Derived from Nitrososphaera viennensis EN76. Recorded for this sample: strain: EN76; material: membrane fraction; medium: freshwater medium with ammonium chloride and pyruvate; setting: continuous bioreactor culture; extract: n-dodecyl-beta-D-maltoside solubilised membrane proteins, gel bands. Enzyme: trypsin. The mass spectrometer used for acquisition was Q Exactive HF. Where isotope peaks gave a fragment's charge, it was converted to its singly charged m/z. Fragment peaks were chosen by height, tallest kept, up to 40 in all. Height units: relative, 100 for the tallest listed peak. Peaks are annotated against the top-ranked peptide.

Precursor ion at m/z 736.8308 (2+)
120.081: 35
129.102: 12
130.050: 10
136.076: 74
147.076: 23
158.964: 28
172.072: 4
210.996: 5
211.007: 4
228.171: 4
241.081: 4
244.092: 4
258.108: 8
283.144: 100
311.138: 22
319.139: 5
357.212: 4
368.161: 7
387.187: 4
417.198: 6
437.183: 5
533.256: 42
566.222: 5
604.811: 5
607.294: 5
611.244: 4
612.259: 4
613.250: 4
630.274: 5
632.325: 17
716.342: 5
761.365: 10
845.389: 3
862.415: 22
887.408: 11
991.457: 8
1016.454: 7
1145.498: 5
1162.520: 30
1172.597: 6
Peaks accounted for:
147.076: y1
533.256: y4
632.325: y5
761.365: y6
862.415: y7
991.457: y8
1162.520: y10
311.138: b2
368.161: b3
611.244: b5
130.050: y1-NH3
258.108: y2-H2O
845.389: y7-NH3
1145.498: y10-NH3
283.144: a2
172.072: internal-GN
228.171: internal-VK
244.092: internal-NE
319.139: internal-FGN
357.212: internal-EVK
387.187: internal-KEE
120.081: immonium F
136.076: immonium Y
Candidate peptides:
1. YFGNETEVKEEQ (confident, 99%)
Calculated monoisotopic mass: 1471.6467 Da | Bonds covered: 8 of 11 | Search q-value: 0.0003 | Precursor neutral mass: 1471.647 Da | Order not shown by the fragments: Y1-F2, K9-E11